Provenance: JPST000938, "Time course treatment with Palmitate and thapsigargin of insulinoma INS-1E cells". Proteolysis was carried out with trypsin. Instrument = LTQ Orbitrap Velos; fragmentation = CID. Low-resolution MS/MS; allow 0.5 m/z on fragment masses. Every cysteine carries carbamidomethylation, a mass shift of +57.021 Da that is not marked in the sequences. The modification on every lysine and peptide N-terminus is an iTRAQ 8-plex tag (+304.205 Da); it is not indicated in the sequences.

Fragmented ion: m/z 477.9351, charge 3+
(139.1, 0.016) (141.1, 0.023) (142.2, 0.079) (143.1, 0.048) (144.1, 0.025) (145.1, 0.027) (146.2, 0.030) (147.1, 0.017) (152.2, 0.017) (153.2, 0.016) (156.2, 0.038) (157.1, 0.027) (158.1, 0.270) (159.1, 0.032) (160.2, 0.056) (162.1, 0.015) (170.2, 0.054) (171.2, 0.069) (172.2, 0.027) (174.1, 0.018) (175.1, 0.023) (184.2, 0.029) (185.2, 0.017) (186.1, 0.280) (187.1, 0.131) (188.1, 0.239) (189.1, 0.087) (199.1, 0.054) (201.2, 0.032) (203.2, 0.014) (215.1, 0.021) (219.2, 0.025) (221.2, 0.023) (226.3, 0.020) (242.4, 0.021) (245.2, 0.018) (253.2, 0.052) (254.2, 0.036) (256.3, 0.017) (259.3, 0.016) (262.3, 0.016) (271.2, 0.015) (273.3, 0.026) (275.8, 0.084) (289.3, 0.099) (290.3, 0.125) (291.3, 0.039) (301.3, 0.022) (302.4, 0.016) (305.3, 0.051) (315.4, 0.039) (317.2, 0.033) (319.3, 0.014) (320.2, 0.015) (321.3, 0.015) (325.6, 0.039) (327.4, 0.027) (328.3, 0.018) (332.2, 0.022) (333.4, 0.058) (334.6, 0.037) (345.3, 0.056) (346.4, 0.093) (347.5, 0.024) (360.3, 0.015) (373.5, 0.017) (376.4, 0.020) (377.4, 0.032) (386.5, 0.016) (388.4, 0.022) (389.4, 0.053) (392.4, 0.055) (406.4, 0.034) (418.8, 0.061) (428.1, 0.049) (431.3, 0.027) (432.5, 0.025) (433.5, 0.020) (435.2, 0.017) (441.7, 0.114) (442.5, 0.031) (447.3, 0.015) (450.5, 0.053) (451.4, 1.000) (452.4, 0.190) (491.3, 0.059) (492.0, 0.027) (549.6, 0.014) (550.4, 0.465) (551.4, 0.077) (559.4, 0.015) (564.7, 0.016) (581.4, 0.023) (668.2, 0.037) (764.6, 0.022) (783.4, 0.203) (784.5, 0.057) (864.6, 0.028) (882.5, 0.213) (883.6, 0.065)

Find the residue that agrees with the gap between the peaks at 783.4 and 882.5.
The step is 99.1; valine (V) has residue mass 99.1 and matches it.

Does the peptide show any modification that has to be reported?
Yes (oxidation on M1).

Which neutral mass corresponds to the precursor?
1430.783 Da; that is (m/z − 1.00728) times 3.

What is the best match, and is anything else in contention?
M(ox)DTDVVK
Posterior probability: 99%
Other candidates: nothing close

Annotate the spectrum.
y2++	275.8
b5++	441.7
y1+	451.4
y2+	550.4
y2+ iso1	551.4
y4+	764.6
b4+	783.4
b4+ iso1	784.5
b5+	882.5
b5+ iso1	883.6

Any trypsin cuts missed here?
The peptide contains none.

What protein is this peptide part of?
Ubiquitin-conjugating enzyme E2 H (Ube2h, M0R4P9, Rattus norvegicus), residues 11 to 17 (other genes whose proteins hold it: 1).

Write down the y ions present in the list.
y1, y2 and y4.